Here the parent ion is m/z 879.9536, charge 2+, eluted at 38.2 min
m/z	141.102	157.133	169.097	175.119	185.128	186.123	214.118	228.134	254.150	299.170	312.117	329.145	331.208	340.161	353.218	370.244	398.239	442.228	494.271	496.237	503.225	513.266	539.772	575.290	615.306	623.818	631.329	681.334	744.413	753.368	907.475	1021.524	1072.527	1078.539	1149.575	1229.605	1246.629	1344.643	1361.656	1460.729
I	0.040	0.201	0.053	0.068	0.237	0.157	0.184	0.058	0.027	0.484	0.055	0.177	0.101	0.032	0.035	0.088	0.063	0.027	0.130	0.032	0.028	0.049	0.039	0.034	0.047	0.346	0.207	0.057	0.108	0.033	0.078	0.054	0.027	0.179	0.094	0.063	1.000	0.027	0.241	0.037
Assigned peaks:
- y11, 1246.629
- b3, 299.170
- y11(2+), 623.818
- y12, 1361.656
- b2, 185.128
- y5, 631.329
- a2, 157.133
- int. NV, 214.118
- y9, 1078.539
- int. NVD, 329.145
- int. NV-CO, 186.123
- y4, 494.271
- y6, 744.413
- y3, 331.208
- y10, 1149.575
- a4, 370.244
- y7, 907.475
- y1, 175.119
- y11-NH3, 1229.605
- b4, 398.239
- int. LN, 228.134
- y12(2+), 681.334
- y8, 1021.524
- int. PA, 169.097
- b5, 513.266
- y11-NH3(2+), 615.306
- int. PA-CO, 141.102
- y9(2+), 539.772
- y13, 1460.729
- y10(2+), 575.290
- int. PAGN, 340.161
- b5-NH3, 496.237
- int. PAGNY, 503.225
- int. LNVD, 442.228
Putative peptide: ALNVDPAGNYIHYGVR, probability 0.99
Mods: none
Theoretical neutral mass: 1757.8849 Da
Explained intensity: 96%
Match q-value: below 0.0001

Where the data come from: The protease here was trypsin. For these measurements the instrument was Q Exactive and fragmentation was done by HCD.